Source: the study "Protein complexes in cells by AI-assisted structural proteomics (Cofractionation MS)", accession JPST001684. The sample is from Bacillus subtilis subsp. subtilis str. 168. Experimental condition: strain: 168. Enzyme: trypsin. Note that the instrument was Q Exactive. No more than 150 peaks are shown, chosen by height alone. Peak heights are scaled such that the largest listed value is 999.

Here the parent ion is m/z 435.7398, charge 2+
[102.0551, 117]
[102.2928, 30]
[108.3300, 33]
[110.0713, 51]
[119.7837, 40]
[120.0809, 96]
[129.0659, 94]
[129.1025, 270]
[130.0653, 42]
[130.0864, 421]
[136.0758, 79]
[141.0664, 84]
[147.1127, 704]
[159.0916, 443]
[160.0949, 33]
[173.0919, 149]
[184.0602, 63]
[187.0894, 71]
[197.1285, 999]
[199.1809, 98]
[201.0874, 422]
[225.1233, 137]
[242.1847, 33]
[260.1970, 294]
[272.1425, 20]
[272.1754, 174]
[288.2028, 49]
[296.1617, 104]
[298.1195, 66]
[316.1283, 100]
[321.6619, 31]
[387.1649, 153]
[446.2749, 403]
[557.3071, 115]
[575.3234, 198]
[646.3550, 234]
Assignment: [-17.0265]-QLAEWLK (0.99)
Precursor error: +0.4 ppm
Cleavages seen: 5 of 6
Protein's organism: Bacillus subtilis
Neutral mass: 869.465 Da
Stretches of unproven order: Q1-L2
Annotated peaks:
  102.0551 Imm-E
  129.1025 y1-H2O
  130.0864 y1-NH3
  147.1127 y1
  159.0916 Imm-W
  160.0949 Imm-W iso1
  173.0919 int AE-CO
  197.1285 a2
  201.0874 int AE
  225.1233 b2
  242.1847 y2-H2O
  260.1970 y2
  296.1617 b3
  298.1195 int EW-H2O
  316.1283 int EW
  387.1649 int AEW
  446.2749 y3
  557.3071 y4-H2O
  575.3234 y4
  646.3550 y5